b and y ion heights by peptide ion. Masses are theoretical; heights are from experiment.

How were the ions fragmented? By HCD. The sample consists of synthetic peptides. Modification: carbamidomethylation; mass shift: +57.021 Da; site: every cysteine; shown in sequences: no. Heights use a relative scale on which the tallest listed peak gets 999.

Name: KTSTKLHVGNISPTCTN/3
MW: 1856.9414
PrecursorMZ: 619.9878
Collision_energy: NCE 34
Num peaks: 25
133.061 999 y1
230.150 81 b2
234.108 599 y2
317.182 17 b3
394.139 123 y3
398.737 32 b7^2
418.230 23 b4
448.272 56 b8^2
533.804 189 b10^2
546.325 42 b5
590.346 264 b11^2
592.240 93 y5
633.862 700 b12^2
659.409 36 b6
679.272 19 y6
682.388 51 b13^2
732.912 189 b14^2
796.468 60 b7
812.927 70 b15^2
863.451 26 b16^2
895.536 59 b8
952.557 25 b9
1066.600 26 b10
1179.684 55 b11
1266.716 59 b12

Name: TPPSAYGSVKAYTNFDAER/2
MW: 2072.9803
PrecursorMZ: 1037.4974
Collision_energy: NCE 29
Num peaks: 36
175.119 87 y1
199.108 179 b2
296.160 37 b3
304.162 16 y2
375.199 208 y3
383.193 35 b4
454.230 95 b5
490.226 25 y4
607.794 12 y10^2
617.293 108 b6
637.294 19 y5
674.314 27 b7
729.355 35 y13^2
751.337 39 y6
761.346 33 b8
810.886 70 y14^2
846.405 38 y15^2
852.385 102 y7
860.415 89 b9
938.447 434 y17^2
986.974 999 y18^2
988.510 56 b10
1059.547 53 b11
1086.485 229 y9
1214.580 179 y10
1222.610 36 b12
1313.648 62 y11
1323.658 11 b13
1400.680 72 y12
1457.702 195 y13
1620.765 116 y14
1691.802 31 y15
1699.796 30 b16
1778.834 38 y16
1875.887 173 y17
1899.876 10 b18

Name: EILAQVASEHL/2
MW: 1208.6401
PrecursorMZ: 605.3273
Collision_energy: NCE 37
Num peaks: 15
132.102 6 y1
243.134 672 b2
269.161 999 y2
278.640 13 y5^2
356.218 135 b3
392.203 9 y7^2
398.203 149 y3
427.255 34 b4
485.235 340 y4
555.314 8 b5
556.273 508 y5
655.341 355 y6
783.400 98 y7
854.437 296 y8
967.521 149 y9

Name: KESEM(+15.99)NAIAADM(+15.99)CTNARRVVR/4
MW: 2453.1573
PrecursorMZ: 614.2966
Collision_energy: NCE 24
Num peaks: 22
175.119 105 y1
258.145 42 b2
368.153 124 b6^2
403.671 325 b7^2
426.889 112 y10^3
460.213 61 b8^2
488.910 51 y12^3
512.589 250 y13^3
550.284 138 y14^3
573.963 47 y15^3
621.255 64 b5
639.830 110 y10^2
660.989 63 y17^3
697.343 113 y11^2
732.862 310 y12^2
733.014 403 y19^3
735.298 182 b6
768.380 999 y13^2
776.028 433 y20^3
806.335 342 b7
824.922 237 y14^2
919.419 51 b8

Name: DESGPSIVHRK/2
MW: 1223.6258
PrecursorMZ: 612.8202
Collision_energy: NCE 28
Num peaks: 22
147.113 43 y1
245.077 260 b2
303.214 154 y2
332.109 61 b3
389.130 46 b4
418.759 305 y7^2
440.273 238 y3
447.269 449 y8^2
490.785 999 y9^2
539.341 330 y4
539.767 117 b10^2
555.307 605 y10^2
573.215 23 b6
652.425 77 y5
686.299 39 b7
739.457 53 y6
785.368 33 b8
836.510 251 y7
893.532 156 y8
922.427 65 b9
980.564 196 y9
1078.528 25 b10

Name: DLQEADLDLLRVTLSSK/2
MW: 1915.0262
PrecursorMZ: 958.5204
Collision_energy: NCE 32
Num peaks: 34
147.113 751 y1
229.118 812 b2
234.145 685 y2
321.177 999 y3
357.177 880 b3
434.261 358 y4
486.219 616 b4
535.309 381 y5
557.257 252 b5
622.882 238 y11^2
634.377 250 y6
672.284 321 b6
680.396 93 y12^2
715.914 279 y13^2
780.436 262 y14^2
785.368 206 b7
790.478 452 y7
844.465 494 y15^2
900.395 144 b8
901.007 348 y16^2
903.562 388 y8
1013.479 92 b9
1016.646 857 y9
1131.673 734 y10
1244.757 756 y11
1282.664 194 b11
1359.784 968 y12
1381.732 184 b12
1430.821 852 y13
1482.780 166 b13
1559.864 817 y14
1595.864 263 b14
1682.896 171 b15
1687.922 79 y15

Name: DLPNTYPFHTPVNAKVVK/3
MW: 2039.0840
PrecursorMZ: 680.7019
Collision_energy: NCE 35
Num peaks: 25
147.113 999 y1
173.128 122 y3^2
229.118 417 b2
246.181 451 y2
326.171 29 b3
345.250 244 y3
427.777 309 y8^2
440.214 77 b4
473.345 94 y4
478.300 121 y9^2
544.382 56 y5
546.830 206 y10^2
620.364 28 y11^2
658.425 174 y6
668.890 593 y12^2
691.841 98 b12^2
750.422 221 y13^2
757.493 52 y7
800.946 186 y14^2
854.546 885 y8
857.967 298 y15^2
906.494 370 y16^2
955.594 287 y9
1092.652 137 y10
1336.774 58 y12

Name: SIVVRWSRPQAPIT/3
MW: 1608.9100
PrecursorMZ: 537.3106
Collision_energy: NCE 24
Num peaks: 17
120.066 520 y1
201.123 44 b2
233.150 15 y2
300.192 5 b3
330.202 18 y3
401.239 2 y4
492.791 5 b8^2
528.285 3 y9^2
541.317 17 b9^2
555.361 10 b5
605.346 14 b10^2
606.336 4 y10^2
640.865 585 b11^2
655.870 23 y11^2
689.391 102 b12^2
705.404 227 y12^2
745.933 999 b13^2